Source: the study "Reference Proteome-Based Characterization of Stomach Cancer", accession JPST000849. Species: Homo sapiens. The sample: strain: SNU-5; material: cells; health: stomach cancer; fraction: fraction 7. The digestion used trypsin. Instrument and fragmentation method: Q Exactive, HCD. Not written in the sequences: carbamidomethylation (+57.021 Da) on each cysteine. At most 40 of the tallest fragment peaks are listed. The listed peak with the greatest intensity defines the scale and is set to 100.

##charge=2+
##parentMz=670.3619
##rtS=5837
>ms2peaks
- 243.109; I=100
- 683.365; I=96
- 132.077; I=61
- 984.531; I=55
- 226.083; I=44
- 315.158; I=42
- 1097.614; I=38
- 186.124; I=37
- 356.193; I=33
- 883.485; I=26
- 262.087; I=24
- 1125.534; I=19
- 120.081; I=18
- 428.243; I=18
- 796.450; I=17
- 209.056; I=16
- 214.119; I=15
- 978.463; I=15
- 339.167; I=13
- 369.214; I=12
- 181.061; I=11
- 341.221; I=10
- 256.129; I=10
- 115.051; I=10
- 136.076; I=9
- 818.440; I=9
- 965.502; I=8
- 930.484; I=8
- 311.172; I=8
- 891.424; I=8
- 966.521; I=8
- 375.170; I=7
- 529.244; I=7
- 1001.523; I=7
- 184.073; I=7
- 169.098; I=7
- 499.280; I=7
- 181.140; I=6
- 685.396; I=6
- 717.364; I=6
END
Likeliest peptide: NQLTSLPSAICK[+8.0142] [99%]
Modifications: a heavy SILAC label on K12 | Molecular formula: C50[13C]6H98N14[15N]2O19S | Intensity explained: 61% | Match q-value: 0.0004 | Species: Homo sapiens | Measured neutral mass: 1338.709 Da | Residues the ladder does not order: N1-Q2, P7-S8, C11-K12
What each peak is:
  226.083 b2-17
  243.109 b2
  256.129 internal PSA
  315.158 y2
  339.167 b3-17
  356.193 b3
  369.214 internal LPSA
  428.243 y3
  499.280 y4
  529.244 internal PSAIC
  683.365 y6
  796.450 y7
  883.485 y8
  966.521 y9-18
  984.531 y9
  1097.614 y10